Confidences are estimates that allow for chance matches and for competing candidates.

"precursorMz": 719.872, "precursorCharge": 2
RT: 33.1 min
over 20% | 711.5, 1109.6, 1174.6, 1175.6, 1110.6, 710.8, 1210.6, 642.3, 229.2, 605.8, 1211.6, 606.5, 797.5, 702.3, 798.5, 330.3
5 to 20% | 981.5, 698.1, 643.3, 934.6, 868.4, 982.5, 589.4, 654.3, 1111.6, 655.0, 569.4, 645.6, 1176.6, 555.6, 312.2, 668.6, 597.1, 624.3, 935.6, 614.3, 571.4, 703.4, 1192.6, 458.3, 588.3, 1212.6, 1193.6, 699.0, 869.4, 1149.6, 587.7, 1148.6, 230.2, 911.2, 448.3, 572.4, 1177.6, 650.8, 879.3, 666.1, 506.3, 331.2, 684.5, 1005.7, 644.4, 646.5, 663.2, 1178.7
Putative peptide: TC[Carbamidomethyl]TAAHPELKTPL (99%)
Chemical formula: C62H103N17O20S
Explained intensity: 56%
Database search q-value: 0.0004
Stretches of unproven order: T1-C2, T3-A4, P7-E8
Fragment assignments: 1109.6 [b10]; 1110.6 [b10 M+1]; 710.8 [precursor-H2O++]; 1210.6 [b11]; 642.3 [b6]; 229.2 [y2]; 605.8 [b11++]; 1211.6 [b11 M+1]; 797.5 [y7]; 798.5 [y7 M+1]; 330.3 [y3]; 981.5 [b9]; 643.3 [b6 M+1]; 934.6 [y8]; 868.4 [b8]; 982.5 [b9 M+1]; 589.4 [y11++]; 654.3 [b12++]; 555.6 [b10++]; 312.2 [y3-H2O]; 624.3 [b6-H2O]; 935.6 [y8 M+1]; 614.3 [a6]; 571.4 [y5]; 1192.6 [b11-H2O]; 458.3 [y4]; 869.4 [b8 M+1]; 1005.7 [y9]

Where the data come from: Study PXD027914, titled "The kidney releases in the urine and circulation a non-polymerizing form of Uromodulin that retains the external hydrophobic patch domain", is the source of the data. The sample comes from Homo sapiens. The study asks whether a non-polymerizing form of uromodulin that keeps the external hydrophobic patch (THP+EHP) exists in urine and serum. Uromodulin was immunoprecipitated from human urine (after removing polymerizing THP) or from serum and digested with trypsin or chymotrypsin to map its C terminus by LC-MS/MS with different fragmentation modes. The sample: method: Orbitrap Fusion Lumos, chymotrypsin digest, CID. Protease used: chymotrypsin. Fragmentation: CID. Fragment tolerance: 0.5 m/z.